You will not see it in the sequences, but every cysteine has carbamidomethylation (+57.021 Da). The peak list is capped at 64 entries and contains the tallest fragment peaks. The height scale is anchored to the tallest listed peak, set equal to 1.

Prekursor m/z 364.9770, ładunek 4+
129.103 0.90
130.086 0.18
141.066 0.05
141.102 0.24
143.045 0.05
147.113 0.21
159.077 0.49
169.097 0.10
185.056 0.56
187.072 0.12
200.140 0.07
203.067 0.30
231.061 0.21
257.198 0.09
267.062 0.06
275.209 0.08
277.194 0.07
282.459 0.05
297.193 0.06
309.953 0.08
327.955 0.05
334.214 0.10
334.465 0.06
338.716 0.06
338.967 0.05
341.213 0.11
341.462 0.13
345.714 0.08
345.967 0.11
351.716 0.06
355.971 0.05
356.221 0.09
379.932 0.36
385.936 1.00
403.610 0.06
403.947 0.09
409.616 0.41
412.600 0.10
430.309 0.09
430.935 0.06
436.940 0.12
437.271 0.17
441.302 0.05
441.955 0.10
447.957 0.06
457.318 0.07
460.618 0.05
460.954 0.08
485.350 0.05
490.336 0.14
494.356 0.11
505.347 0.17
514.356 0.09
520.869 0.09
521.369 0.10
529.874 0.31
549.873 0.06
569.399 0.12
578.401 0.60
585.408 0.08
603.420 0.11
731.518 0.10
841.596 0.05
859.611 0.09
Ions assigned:
y1+: 147.113
y2+: 275.209
y4+: 490.336
y5+: 603.420
y6+: 731.518
y7+: 859.611
y7++: 430.309
y8++: 494.356
y9++: 529.874
y10++: 578.401
y10+++: 385.936
y11+++: 409.616
y12+++: 447.957
b2+: 231.061
y1-H2O+: 129.103
y1-NH3+: 130.086
y2-H2O+: 257.198
y5-H2O+: 585.408
y7-H2O+: 841.596
y8-H2O++: 485.350
y9-H2O++: 520.869
y10-H2O++: 569.399
a2+: 203.067
internal AP-CO: 141.102
internal DA-CO: 159.077
internal AP: 169.097
internal DA: 187.072
internal AK: 200.140
internal PAK: 297.193
internal KKLS: 457.318
y9-H2O++ isotope: 521.369
Peptide call: DDAPAKKKLSKKK 99%
Modifications: none
Elemental formula: C64H117N19O19
Precursor error: +1.1 ppm
Protein: Large ribosomal subunit protein uL22 (LOC113503318, A0A7E5WJV7)
Species: Trichoplusia ni
Order not fixed by the main ion series: S10-K11

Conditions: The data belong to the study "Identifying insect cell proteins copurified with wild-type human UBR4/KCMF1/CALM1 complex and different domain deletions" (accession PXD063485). The sample was taken from Trichoplusia ni. The sample: strain: High Five cells; material: purified recombinant human UBR4/KCMF1/CALM1 complex with copurified insect proteins; extract: HisTrap affinity and size-exclusion purification. Peptides were generated by digestion with Asp-N. Precursors were fragmented using HCD; instrument: Orbitrap Exploris 480.